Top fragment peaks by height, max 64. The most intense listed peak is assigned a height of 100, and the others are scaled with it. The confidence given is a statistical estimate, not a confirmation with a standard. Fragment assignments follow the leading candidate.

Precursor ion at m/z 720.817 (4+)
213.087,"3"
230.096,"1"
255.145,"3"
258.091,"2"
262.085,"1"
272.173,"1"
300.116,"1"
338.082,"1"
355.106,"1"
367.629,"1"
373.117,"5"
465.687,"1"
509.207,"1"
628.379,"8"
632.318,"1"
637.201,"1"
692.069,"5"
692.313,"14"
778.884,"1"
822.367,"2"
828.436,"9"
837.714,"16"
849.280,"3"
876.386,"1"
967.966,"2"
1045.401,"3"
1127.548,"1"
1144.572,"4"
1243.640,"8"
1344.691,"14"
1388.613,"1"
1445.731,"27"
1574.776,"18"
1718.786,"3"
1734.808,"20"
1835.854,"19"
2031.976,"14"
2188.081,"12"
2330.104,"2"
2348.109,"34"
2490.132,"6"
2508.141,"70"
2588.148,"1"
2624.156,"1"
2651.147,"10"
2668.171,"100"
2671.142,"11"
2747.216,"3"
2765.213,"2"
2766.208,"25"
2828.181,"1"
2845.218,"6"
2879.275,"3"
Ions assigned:
272.173	y2
632.318	y5
828.436	y7
1144.572	y9
1243.640	y10
1344.691	y11
1445.731	y12
1574.776	y13
1734.808	y14
1835.854	y15
967.966	y16(2+)
2031.976	y17
2188.081	y18
2348.109	y19
2508.141	y20
2668.171	y21
2765.213	y22
213.087	b2
373.117	b3
849.280	b6
1045.401	b8
255.145	y2-NH3
1127.548	y9-NH3
778.884	y13-H2O(2+)
2330.104	y19-H2O
2490.132	y20-H2O
2651.147	y21-NH3
2747.216	y22-H2O
355.106	b3-H2O
230.096	internal PC[+57.0215]-CO
258.091	internal PC[+57.0215]
262.085	internal TC[+57.0215]
637.201	internal C[+57.0215]C[+57.0215]C[+57.0215]R
Leading candidate: DPC[+57.0215]C[+57.0215]C[+57.0215]RPVTC[+57.0215]Q[+0.9840]TTVC[+57.0215]RPVTC[+57.0215]VPR
Estimated probability: 95%
Other candidates: nothing close
Formula: C113H190N38O38S6
Theoretical neutral mass: 2879.2428 Da
Intensity explained: 79%
Backbone bonds with an ion: 17 of 22
Order not fixed by the main ion series: C15-R16, P17-V18, T19-V21, P22-R23

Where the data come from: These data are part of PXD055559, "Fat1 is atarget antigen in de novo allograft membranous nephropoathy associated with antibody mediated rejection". Sample source (organism): Homo sapiens. Sample details: material: kidney allograft glomeruli (laser-microdissected, FFPE). The protease here was trypsin. Tandem mass spectra were obtained on Q Exactive.